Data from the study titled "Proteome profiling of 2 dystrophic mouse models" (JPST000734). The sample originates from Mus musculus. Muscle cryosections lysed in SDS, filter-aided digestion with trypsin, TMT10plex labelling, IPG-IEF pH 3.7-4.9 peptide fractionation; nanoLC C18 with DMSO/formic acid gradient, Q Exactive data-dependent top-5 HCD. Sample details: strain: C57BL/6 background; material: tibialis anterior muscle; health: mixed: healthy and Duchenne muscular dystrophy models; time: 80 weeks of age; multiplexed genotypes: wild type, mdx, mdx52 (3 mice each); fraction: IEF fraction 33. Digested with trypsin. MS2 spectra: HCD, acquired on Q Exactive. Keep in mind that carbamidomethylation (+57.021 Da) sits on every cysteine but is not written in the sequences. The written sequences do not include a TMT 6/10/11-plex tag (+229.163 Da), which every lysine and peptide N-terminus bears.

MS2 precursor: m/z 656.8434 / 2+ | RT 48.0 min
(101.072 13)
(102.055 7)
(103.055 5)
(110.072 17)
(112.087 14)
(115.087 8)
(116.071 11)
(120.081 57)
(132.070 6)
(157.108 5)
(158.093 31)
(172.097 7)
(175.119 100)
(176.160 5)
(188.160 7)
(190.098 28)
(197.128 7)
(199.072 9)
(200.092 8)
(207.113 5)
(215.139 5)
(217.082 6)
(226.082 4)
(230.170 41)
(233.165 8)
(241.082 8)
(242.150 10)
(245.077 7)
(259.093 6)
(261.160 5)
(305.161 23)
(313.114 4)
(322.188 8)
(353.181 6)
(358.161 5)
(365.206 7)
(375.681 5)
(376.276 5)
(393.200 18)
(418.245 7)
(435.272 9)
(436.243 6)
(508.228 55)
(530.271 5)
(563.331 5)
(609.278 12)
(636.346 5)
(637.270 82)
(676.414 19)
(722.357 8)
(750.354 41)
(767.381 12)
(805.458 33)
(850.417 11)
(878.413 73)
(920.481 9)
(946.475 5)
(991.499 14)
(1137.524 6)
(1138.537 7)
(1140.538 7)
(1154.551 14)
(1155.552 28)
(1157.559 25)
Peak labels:
175.119,y_1
637.270,b_3
878.413,b_5
120.081,F immonium
508.228,b_2
230.170,whole tag
750.354,b_4
805.458,y_6
158.093,y_1-NH3
305.161,y_2-NH3
676.414,y_5
393.200,b_1
991.499,b_6
112.087,R-NH3 immonium
101.072,Q immonium
609.278,a_3
850.417,a_5
242.150,int(LQ)
435.272,y_3
920.481,y_7
233.165,int(LF-CO)
322.188,y_2
722.357,a_4
245.077,int(DE)
102.055,E immonium
365.206,a_1
418.245,y_3-NH3
217.082,int(DE-CO)
563.331,y_4
261.160,int(LF)
157.108,y_1-H2O
358.161,int(DEL)
Sequence: M(diox)DELQLFR
How sure: 90%
Other candidates: n/a
Formula: C54[13C]4H94N13[15N]O18S | Share of listed intensity explained: 72% | Bond coverage: 7 of 7 | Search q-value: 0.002 | From protein: Transitional endoplasmic reticulum ATPase (Vcp, Q01853) | Taxon: Mus musculus | Order taken from the database: none